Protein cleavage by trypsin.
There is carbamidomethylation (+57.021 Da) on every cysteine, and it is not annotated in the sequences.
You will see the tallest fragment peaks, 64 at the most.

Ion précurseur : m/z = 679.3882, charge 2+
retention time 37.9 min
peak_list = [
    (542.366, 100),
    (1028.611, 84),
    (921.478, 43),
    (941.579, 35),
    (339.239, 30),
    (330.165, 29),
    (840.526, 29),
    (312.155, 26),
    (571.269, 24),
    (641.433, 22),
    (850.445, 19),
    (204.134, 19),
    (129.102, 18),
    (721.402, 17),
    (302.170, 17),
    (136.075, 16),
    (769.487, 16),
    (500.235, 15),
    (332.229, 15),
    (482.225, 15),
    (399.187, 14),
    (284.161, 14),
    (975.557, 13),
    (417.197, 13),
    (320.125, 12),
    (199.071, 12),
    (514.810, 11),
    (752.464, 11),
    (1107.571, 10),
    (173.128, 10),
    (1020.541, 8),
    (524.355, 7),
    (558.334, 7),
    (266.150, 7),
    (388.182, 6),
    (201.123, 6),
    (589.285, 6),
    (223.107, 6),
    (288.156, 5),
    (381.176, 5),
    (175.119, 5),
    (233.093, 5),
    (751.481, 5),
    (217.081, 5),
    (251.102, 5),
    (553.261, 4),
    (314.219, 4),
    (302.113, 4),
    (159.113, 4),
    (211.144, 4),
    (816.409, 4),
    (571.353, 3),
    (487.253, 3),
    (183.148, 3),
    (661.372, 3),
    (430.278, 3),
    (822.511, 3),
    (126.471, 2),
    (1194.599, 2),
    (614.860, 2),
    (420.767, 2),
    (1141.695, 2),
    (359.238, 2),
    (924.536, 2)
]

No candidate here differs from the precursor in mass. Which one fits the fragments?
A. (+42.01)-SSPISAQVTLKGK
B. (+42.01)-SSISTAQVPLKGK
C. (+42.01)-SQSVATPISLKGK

Answer: B
Ion types: b and y; matched: 6 for A, 18 for B and 3 for C.

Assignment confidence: firm
Peak annotations: 129.102 is y1-18, 173.128 is internal SI-28, 183.148 is internal PL-28, 199.071 is b2-18, 201.123 is internal SI, 204.134 is y2, 211.144 is internal PL, 217.081 is b2, 288.156 is internal SIS, 302.170 is a3, 312.155 is b3-18, 314.219 is y3-18, 330.165 is b3, 332.229 is y3, 339.239 is internal PLK, 388.182 is internal STAQ, 399.187 is b4-18, 417.197 is b4, 420.767 is y8^2+, 500.235 is b5-18, 514.810 is y10^2+, 542.366 is y5, 571.269 is b6-18, 571.353 is y11^2+, 589.285 is b6, 614.860 is y12^2+, 641.433 is y6, 752.464 is y7-17, 769.487 is y7, 816.409 is b8, 840.526 is y8, 941.579 is y9, 1028.611 is y10, 1141.695 is y11
Probable second peptide in the scan: YSSVAEYQAAIR (2+), giving 175.119 is y1, 251.102 is b2, 359.238 is y3, 430.278 is y4, 558.334 is y5, 721.402 is y6, 850.445 is y7, 921.478 is y8, 1020.541 is y9, 1107.571 is y10